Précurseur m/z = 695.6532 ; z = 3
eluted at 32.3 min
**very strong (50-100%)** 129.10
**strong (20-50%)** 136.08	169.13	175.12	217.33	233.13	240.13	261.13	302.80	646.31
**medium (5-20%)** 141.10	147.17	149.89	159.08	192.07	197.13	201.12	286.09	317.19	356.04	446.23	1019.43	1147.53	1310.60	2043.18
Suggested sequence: M[Oxidation]LADAEKYKEEDEAEAAR, fairly confident, 90%
Mods: oxidation on M1
Elemental formula: C86H137N23O35S
Backbone bonds with an ion: 8 of 17
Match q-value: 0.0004
Neutral mass: 2083.938 Da
Order not shown by the fragments: M1-L2, A3-K7, E10-D12, E13-A14
Fragment ions: 136.08 Y immonium, 175.12 y1, 197.13 b2-CH4SO, 233.13 a2, 261.13 b2, 317.19 y3, 446.23 y4, 646.31 y6, 1019.43 y9, 1147.53 y10, 1310.60 y11

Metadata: Conditions of this sample: material: conidial surface peptides (trypsin shaving); medium: potato dextrose agar. Proteins were cut into peptides with trypsin. Instrument of acquisition: Q Exactive HF.